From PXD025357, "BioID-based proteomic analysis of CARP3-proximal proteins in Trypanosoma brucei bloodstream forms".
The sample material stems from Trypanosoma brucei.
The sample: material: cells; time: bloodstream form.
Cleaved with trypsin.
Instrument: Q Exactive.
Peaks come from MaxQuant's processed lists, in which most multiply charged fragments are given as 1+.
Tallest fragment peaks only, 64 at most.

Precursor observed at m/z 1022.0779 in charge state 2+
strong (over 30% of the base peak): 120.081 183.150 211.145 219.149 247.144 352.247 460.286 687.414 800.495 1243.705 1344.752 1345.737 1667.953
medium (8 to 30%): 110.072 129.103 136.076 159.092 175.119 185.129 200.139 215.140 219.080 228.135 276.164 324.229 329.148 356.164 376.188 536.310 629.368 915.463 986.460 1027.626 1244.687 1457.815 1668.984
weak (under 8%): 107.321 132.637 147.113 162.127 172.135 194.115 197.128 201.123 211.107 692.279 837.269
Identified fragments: y1 = 175.119, y2 = 276.164, y4 = 460.286, y6 = 687.414, y7 = 800.495, y9 = 1027.626, y11 = 1243.705, y12 = 1344.752, y13 = 1457.815, y15 = 1667.953, b2 = 247.144, b3 = 376.188, a2 = 219.149, int(PL-CO) = 183.150, int(IA) = 185.129, int(LT-H2O) = 197.128, int(NI-CO) = 200.139, int(PL) = 211.145, int(LT) = 215.140, int(NI) = 228.135, int(PLL) = 324.229, F immonium = 120.081
Top hit: FVEPLLTSENILNIALTR
Match confidence: 0.99
Calculated monoisotopic mass: 2042.1412 Da
Share of listed intensity explained: 70%
Bonds covered: 11 of 17
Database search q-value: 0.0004
Protein: BTB domain-containing protein (Tb09.160.0600, Q38FX9)
Position in protein: 329-346
Organism: Trypanosoma brucei
Measured neutral mass: 2042.141 Da
Stretches of unproven order: F1-V2, P4-L5, S8-E9, N10-I11, N13-I14, A15-L16